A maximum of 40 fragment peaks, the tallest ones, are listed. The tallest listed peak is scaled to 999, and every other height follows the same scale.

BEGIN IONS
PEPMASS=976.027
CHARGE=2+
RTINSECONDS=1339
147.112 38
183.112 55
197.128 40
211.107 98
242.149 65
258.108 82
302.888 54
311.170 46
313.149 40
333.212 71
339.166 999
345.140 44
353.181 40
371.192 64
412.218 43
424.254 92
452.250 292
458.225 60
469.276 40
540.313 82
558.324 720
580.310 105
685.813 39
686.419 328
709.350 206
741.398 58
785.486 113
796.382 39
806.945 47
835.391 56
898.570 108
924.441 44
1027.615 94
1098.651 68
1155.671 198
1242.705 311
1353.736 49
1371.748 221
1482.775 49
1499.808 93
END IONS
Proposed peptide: EVQLQQ[-17.0265]SGAELVKPGASVK 0.70
Identified fragments:
y1+: 147.112
y3+: 333.212
y6+: 558.324
y7+: 686.419
y8+: 785.486
y9+: 898.570
y10+: 1027.615
y11+: 1098.651
y12+: 1155.671
y13+: 1242.705
y14+: 1353.736
y15++: 741.398
b6+: 709.350
b7+: 796.382
b9+: 924.441
y6-H2O+: 540.313
b2-H2O+: 211.107
b3-H2O+: 339.166
b4-H2O+: 452.250
b5-H2O+: 580.310
b8-H2O+: 835.391
int. QL: 242.149
int. GAE: 258.108
int. PGAS: 313.149
int. SGAE: 345.140
int. LQQ[-17.0265]: 353.181
int. GAEL: 371.192
int. PGASV: 412.218
int. VQLQ: 469.276

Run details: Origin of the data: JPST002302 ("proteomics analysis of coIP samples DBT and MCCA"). The sample under study is from Mus musculus. Co-immunoprecipitation proteomics from mouse hearts to examine interaction partners of BCKDH complex component DBT and of MCCA in wild type versus mitolnc-deficient mice. Specific antibody pull-downs are compared with IgG control pull-downs, with three biological replicates per group, each analysed as several runs. Experimental condition: genotype: wild type; treatment: IgG control pull-down. Proteins were cut into peptides with trypsin. MS/MS on Q Exactive, fragmentation by HCD.